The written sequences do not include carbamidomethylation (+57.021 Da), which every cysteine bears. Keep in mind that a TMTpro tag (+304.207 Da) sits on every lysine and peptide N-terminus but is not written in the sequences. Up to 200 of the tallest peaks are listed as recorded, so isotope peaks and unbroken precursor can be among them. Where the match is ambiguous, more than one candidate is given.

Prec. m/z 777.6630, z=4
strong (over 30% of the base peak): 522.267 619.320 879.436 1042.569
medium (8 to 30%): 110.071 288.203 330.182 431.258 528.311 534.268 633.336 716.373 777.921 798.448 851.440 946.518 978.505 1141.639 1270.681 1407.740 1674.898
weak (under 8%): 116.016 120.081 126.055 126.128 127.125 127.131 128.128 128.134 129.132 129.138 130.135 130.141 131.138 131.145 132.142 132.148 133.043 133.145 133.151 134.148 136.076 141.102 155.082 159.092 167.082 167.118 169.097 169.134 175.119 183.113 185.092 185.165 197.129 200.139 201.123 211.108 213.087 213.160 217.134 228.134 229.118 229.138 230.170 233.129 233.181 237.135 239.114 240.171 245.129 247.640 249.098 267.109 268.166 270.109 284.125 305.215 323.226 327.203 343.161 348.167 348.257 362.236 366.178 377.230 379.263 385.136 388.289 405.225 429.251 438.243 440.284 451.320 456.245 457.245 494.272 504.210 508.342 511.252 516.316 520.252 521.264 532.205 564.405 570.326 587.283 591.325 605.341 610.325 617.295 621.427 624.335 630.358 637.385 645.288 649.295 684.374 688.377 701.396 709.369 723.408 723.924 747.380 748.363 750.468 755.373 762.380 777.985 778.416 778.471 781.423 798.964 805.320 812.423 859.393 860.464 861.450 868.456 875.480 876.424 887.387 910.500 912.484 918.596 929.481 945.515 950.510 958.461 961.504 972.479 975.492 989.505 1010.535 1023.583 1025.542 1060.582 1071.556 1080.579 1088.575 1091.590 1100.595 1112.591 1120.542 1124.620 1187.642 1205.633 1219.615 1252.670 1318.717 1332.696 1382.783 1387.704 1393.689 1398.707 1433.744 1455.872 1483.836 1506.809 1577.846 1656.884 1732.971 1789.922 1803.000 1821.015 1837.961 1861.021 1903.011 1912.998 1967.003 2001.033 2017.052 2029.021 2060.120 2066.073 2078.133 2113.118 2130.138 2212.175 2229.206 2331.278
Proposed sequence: GCPPYVINLDPAVHEVPFPANIDIR
Estimated probability: 0.99
Mods: only the fixed ones | Elemental formula: C136[13C]7H220N34[15N]2O39S | Monoisotopic mass: 3106.6235 Da | Error: -0.2 ppm | Share of listed intensity explained: 78% | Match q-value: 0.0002 | Protein match: GPN-loop GTPase (Gpn1, A0A8I6ATM7) | Species: Rattus norvegicus
Assignments: 110.071 (immonium H), 120.081 (immonium F), 126.128 (reporter ion), 127.125 (reporter ion), 127.131 (reporter ion), 128.128 (reporter ion), 128.134 (reporter ion), 129.132 (reporter ion), 129.138 (reporter ion), 130.135 (reporter ion), 130.141 (reporter ion), 131.138 (reporter ion), 131.145 (reporter ion), 132.142 (reporter ion), 132.148 (reporter ion), 133.043 (immonium C(cam)), 133.145 (reporter ion), 133.151 (reporter ion), 134.148 (reporter ion), 136.076 (immonium Y), 141.102 (internal-PA-CO), 169.097 (internal-PA), 169.134 (internal-VP-CO), 175.119 (y(1)), 185.092 (internal-DP-CO), 185.165 (internal-VI-CO), 197.129 (internal-VP), 200.139 (internal-IN-CO), 201.123 (internal-LD-CO), 213.087 (internal-DP), 213.160 (internal-VI), 217.134 (internal-PF-CO), 228.134 (internal-IN), 229.118 (internal-LD), 229.138 (internal-IN iso1), 237.135 (internal-VH), 239.114 (internal-HE-CO), 245.129 (internal-PF), 249.098 (internal-HE-H2O), 267.109 (internal-HE), 268.166 (internal-PAV), 284.125 (internal-DPA), 288.203 (y(2)), 305.215 (whole tag), 327.203 (internal-VIN), 343.161 (internal-NLD), 348.167 (internal-VHE-H2O), 362.236 (b(1)), 366.178 (internal-VHE), 405.225 (internal-PAVH), 440.284 (internal-VINL), 456.245 (internal-INLD), 457.245 (internal-PPYV), 494.272 (a(2)), 511.252 (internal-PANID), 516.316 (y(4)), 522.267 (b(2)), 534.268 (internal-PAVHE), 570.326 (internal-PPYVI), 591.325 (a(3)), 619.320 (b(3)), 624.335 (internal-PANIDI), 630.358 (y(5)), 633.336 (internal-PAVHEV), 684.374 (y(6)-NH3), 688.377 (a(4)), 701.396 (y(6)), 716.373 (b(4)), 781.423 (y(7)-NH3), 798.448 (y(7)), 851.440 (a(5)), 879.436 (b(5)), 945.515 (y(8)), 950.510 (a(6)), 975.492 (b(15)-NH3 2+), 978.505 (b(6)), 1025.542 (y(9)-NH3), 1042.569 (y(9)), 1091.590 (b(7)), 1124.620 (y(10)-NH3), 1141.639 (y(10)), 1205.633 (b(8)), 1252.670 (y(11)-H2O), 1270.681 (y(11)), 1318.717 (b(9)), 1407.740 (y(12)), 1433.744 (b(10)), 1506.809 (y(13)), 1577.846 (y(14)), 1656.884 (y(15)-H2O), 1674.898 (y(15)), 1789.922 (y(16)), 1837.961 (b(14)), 1903.011 (y(17)), 1967.003 (b(15)), 2017.052 (y(18)), 2066.073 (b(16)), 2113.118 (y(19)-NH3), 2130.138 (y(19)), 2212.175 (y(20)-NH3), 2229.206 (y(20))

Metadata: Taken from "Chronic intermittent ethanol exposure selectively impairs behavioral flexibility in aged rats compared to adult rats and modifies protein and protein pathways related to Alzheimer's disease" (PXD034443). This one is from Rattus norvegicus. The sample: material: hippocampus; time: young adult (8 weeks old at start); tmt mix: ethanol gavage and water gavage rats; fraction: 3. The proteins were cleaved with trypsin. Acquisition was done on Q Exactive HF.